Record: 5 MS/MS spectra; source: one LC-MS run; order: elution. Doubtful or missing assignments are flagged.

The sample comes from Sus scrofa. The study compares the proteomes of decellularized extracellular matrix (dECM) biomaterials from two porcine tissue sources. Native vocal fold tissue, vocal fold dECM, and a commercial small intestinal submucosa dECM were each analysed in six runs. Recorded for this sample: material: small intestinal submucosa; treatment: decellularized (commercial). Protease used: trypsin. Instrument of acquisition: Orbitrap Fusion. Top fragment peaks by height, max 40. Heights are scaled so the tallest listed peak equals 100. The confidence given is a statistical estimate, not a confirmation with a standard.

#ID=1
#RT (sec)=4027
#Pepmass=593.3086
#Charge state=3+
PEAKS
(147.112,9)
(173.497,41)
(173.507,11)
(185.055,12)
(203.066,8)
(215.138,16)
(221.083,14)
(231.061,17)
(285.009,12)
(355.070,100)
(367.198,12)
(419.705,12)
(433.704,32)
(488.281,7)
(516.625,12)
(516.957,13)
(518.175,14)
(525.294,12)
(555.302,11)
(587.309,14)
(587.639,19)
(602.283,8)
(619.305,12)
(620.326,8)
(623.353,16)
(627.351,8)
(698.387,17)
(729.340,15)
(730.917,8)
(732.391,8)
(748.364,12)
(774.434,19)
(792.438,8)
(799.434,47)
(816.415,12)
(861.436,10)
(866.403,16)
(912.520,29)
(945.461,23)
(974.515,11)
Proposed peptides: {"DDSSKPVHLTAFLGYK": "near certain"}
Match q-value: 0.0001 | Source protein: Large ribosomal subunit protein uL3 (RPL3, Q29293) | Position in protein: 35-50 | Species: Sus scrofa | Order taken from the database: S4-K5, P6-V7, F12-L13, G14-Y15
Interpreted peaks: 147.112 -> y(1) | 203.066 -> a(2) | 215.138 -> internal LT | 231.061 -> b(2) | 367.198 -> y(3) | 433.704 -> b(8)^2 | 516.625 -> y(14)^3 | 516.957 -> y(14)^3+i | 525.294 -> y(9)^2 | 587.309 -> prec-H2O^3 | 587.639 -> prec-NH3^3 | 623.353 -> y(11)^2 | 627.351 -> y(5) | 698.387 -> y(6) | 729.340 -> b(7) | 730.917 -> y(13)^2 | 774.434 -> y(14)^2 | 799.434 -> y(7) | 816.415 -> b(15)^2 | 866.403 -> b(8) | 912.520 -> y(8)

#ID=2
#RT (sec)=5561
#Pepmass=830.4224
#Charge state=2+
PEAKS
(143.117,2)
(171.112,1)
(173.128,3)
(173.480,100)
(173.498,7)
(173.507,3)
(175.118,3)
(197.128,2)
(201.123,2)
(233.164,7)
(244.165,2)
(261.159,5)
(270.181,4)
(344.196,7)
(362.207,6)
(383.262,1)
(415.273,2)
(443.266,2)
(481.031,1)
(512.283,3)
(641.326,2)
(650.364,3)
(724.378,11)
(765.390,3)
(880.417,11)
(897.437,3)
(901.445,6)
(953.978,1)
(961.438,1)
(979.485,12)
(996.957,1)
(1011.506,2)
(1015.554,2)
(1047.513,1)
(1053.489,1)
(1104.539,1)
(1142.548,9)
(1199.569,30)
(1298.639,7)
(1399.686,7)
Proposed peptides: {"FLTVGYVDDTQFVR": "toss-up", "FITVGYVDDTQFVR": "toss-up"}
The I/L forms fit the peaks equally well.
Interpreted peaks, taking the likeliest candidate: 173.128 -> internal TV-CO | 175.118 -> y(1) | 201.123 -> internal TV | 233.164 -> a(2) | 261.159 -> b(2) | 344.196 -> b(3)-H2O | 362.207 -> b(3) | 443.266 -> b(4)-H2O | 650.364 -> y(5) | 765.390 -> y(6) | 880.417 -> y(7) | 979.485 -> y(8) | 1142.548 -> y(9) | 1199.569 -> y(10) | 1298.639 -> y(11) | 1399.686 -> y(12)

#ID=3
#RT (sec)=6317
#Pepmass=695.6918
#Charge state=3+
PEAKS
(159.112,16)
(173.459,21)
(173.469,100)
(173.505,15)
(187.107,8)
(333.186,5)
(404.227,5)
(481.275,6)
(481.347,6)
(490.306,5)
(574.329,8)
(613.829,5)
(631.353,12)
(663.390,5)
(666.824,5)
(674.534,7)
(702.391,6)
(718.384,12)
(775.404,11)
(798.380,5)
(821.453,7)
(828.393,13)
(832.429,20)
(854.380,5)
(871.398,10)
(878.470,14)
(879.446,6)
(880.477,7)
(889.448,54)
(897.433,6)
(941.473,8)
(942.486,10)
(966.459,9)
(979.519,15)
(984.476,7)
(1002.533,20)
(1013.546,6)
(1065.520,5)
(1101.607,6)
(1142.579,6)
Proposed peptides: {"SVATSFDYLVIGGGSGGLASAR": "near certain"}
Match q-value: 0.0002 | Order taken from the database: S1-V2, A3-L9, G17-L18, S20-R22
Interpreted peaks: 159.112 -> a(2) | 187.107 -> b(2) | 333.186 -> y(3) | 404.227 -> y(4) | 574.329 -> y(6) | 631.353 -> y(7) | 718.384 -> y(8) | 775.404 -> y(9) | 832.429 -> y(10) | 889.448 -> y(11) | 941.473 -> y(20)-NH3^2 | 966.459 -> b(9)-H2O | 984.476 -> b(9) | 1002.533 -> y(12) | 1065.520 -> b(10)-H2O | 1101.607 -> y(13)

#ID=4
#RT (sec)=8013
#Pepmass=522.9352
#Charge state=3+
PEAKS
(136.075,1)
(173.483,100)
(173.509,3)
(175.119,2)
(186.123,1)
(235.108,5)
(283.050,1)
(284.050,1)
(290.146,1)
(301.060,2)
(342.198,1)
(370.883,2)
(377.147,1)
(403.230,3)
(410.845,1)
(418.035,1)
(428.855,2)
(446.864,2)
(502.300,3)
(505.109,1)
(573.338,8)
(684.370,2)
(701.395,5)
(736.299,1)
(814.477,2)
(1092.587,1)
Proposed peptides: {"DFNVGGYIQAVLDR": "near certain"}
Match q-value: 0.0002 | Order taken from the database: D1-N3, V4-Y7
Interpreted peaks: 136.075 -> immonium Y | 175.119 -> y(1) | 235.108 -> a(2) | 290.146 -> y(2) | 342.198 -> y(6)-H2O^2 | 377.147 -> b(3) | 403.230 -> y(3) | 502.300 -> y(4) | 573.338 -> y(5) | 684.370 -> y(6)-NH3 | 701.395 -> y(6) | 736.299 -> b(7)-NH3 | 814.477 -> y(7)

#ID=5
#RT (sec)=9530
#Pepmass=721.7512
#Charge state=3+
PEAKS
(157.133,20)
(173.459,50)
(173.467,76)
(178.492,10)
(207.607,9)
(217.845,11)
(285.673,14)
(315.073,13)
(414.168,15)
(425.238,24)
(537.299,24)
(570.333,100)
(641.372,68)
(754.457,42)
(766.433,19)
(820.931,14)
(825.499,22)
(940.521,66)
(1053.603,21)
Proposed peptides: {"AISTSLPVLDLIDAIAPNAIR": "very likely"}
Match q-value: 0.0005 | Order taken from the database: A1-L11, P17-R21
Interpreted peaks: 157.133 -> a(2) | 285.673 -> y(5)^2 | 425.238 -> internal PVLD | 570.333 -> y(5) | 641.372 -> y(6) | 754.457 -> y(7) | 825.499 -> y(8) | 940.521 -> y(9) | 1053.603 -> y(10)